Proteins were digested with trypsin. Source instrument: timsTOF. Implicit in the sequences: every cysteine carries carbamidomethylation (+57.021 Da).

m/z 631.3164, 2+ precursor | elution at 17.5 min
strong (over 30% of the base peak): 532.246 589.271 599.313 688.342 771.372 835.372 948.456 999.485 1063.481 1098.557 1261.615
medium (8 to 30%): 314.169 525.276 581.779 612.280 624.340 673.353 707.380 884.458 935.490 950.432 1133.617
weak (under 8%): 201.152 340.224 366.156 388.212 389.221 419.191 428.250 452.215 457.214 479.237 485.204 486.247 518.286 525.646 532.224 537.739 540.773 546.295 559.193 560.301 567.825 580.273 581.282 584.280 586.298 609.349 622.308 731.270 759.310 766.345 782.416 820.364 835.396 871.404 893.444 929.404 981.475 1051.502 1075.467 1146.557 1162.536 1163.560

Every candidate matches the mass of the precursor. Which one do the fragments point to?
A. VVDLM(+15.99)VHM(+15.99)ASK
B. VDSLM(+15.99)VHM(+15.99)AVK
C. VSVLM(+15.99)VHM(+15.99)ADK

Answer: A

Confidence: very strong, 99%
Explained peaks: precursor (1261.615); y9-CH4SO (999.485); y9 (1063.481); y8 (948.456); y7-CH4SO (771.372); y5 (589.271); precursor-CH4SO 2+ (599.313); y9 2+ (532.246); y10-CH4SO (1098.557); y7 (835.372); y6 (688.342); b3 (314.169); y10 2+ (581.779); y5-CH4SO (525.276); y6-CH4SO (624.340); y8-CH4SO (884.458); b6 (673.353); y4 (452.215); b8-CH4SO (893.444); precursor-H2O 2+ (622.308)